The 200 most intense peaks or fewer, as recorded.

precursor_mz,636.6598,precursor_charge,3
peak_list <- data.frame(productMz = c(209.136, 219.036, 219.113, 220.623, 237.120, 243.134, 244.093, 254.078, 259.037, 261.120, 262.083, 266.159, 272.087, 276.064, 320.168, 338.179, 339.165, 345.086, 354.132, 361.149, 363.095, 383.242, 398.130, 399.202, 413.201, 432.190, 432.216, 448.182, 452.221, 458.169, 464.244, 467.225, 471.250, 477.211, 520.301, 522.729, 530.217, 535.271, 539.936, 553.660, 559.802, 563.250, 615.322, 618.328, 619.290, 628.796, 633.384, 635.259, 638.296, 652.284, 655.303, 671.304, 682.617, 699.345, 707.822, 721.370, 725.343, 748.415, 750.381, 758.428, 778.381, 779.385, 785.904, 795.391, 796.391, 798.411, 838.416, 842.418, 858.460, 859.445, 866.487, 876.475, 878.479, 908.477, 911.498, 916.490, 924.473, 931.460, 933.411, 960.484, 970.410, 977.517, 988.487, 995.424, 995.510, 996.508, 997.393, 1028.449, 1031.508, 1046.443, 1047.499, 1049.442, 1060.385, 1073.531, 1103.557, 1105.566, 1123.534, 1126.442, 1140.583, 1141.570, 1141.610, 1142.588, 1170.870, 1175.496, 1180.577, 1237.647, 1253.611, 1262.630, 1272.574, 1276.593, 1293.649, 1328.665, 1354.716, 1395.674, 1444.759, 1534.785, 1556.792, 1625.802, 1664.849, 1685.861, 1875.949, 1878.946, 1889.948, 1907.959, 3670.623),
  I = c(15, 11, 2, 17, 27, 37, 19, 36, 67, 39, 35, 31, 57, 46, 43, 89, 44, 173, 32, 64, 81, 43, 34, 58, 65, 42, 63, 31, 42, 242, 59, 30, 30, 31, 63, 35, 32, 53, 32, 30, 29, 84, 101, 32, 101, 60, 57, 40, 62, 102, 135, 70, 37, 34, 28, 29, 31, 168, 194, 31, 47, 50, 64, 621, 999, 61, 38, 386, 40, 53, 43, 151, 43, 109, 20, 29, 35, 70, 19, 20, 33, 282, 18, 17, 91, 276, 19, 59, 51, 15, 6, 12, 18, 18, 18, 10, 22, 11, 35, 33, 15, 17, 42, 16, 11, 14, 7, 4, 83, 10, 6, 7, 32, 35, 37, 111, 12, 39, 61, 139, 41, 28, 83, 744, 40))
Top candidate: SHLESTIYTQDLHVHK (confidence 99%)
Monoisotopic mass: 1906.9537 Da
Explained intensity: 27%
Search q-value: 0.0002
From protein: Dedicator of cytokinesis protein 11 (DOCK11, Q5JSL3)
Location: 815-830
Protein's organism: Homo sapiens
Order not fixed by the main ion series: S1-L3, V14-K16
Annotated peaks: y3 383.242, y4 520.301, y5 633.384, y6 748.415, y7 876.475, y8 977.517, y9 1140.583, y11 1354.716, y12 2+ 721.370, y13 2+ 785.904, b3 338.179, b4 467.225, b6 655.303, b8 931.460, b11 2+ 638.296, y7-H2O 858.460, y7-NH3 859.445, y8-NH3 960.484, y9-NH3 1123.534, y10-H2O 2+ 618.328, b3-H2O 320.168, b7-H2O 750.381, p 1907.959

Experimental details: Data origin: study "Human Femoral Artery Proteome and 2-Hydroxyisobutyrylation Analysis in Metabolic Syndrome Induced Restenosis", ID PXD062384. The sample is from Homo sapiens. Proteolysis was carried out with trypsin. Instrument = timsTOF Pro. The software merged each recognised isotope cluster into one peak at charge 1.